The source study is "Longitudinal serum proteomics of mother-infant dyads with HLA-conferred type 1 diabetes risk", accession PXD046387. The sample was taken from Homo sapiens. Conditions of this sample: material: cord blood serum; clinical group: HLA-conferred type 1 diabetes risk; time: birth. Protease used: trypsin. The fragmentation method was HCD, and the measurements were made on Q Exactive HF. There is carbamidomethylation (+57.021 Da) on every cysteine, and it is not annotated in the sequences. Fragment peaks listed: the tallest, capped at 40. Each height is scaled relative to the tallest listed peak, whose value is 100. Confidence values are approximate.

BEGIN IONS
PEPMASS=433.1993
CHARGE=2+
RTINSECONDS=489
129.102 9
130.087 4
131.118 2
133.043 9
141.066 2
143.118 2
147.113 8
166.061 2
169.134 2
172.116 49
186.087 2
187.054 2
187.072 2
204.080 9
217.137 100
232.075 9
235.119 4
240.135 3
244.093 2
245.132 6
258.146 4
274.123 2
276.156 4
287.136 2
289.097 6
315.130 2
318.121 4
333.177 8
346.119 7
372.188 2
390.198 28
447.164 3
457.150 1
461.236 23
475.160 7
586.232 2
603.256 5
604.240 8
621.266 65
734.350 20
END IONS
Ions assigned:
  217.137 a2
  621.266 y6
  390.198 y4
  461.236 y5
  734.350 y7
  204.080 internal CA-CO
  129.102 y1-H2O
  232.075 internal CA
  133.043 C(cam) immonium
  333.177 y3
  147.113 y1
  604.240 y6-NH3
  346.119 internal CAGG
  289.097 internal CAG
  245.132 b2
  603.256 y6-H2O
  258.146 y2-H2O
  276.156 y2
  130.087 y1-NH3
  187.072 internal GE
  372.188 y4-H2O
  315.130 internal AGGE
  274.123 internal IC
  244.093 internal GGE
  186.087 internal AGG
Leading candidate: MICAGGEK - very high, 99%
Mods: only the fixed ones; Monoisotopic mass: 864.3834 Da; Mass error: +0.8 ppm; Explained intensity: 80%; Taxon: Homo sapiens; Observed mass: 864.384 Da; Termini: one end was not made by the enzyme